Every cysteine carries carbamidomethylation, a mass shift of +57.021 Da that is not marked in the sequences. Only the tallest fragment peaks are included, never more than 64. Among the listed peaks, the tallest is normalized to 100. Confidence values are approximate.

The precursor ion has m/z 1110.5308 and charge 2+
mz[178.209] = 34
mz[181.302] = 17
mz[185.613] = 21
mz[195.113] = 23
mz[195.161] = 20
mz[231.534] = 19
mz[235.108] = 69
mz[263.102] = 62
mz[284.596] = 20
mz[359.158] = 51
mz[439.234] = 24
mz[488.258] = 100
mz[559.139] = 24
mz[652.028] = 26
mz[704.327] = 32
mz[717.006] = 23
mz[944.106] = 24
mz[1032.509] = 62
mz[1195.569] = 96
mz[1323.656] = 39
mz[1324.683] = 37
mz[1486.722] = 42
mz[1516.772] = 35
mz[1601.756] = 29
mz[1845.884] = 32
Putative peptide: DFISGVDYKYNTITDAQNR
Estimated probability: 90%
Alternative assignments: nothing close
Modifications: none; Elemental formula: C97H146N26O34; Calculated mass: 2219.0495 Da; Error: -1.1 ppm; Cleavages seen: 8 of 18; Source protein: Uncharacterized protein (Fjoh_0601, A5FMD1); Organism: Flavobacterium johnsoniae; Order taken from the database: D1-F2, I3-V6, N11-I13, T14-D15, A16-R19
Peaks accounted for: 235.108 (a2); 263.102 (b2); 359.158 (SGVD internal); 488.258 (y4); 704.327 (y6); 1032.509 (y9); 1195.569 (y10); 1323.656 (y11); 1486.722 (y12); 1601.756 (y13)

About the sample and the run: Source organism: Flavobacterium johnsoniae UW101. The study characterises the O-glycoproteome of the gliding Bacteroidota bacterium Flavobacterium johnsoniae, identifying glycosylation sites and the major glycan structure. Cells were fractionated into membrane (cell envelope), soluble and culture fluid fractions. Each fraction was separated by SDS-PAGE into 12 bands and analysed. Conditions of this sample: strain: UW101; extract: SDS-PAGE gel bands, trypsin digest. Proteolytic enzyme: trypsin. Data acquired on Orbitrap Fusion Lumos.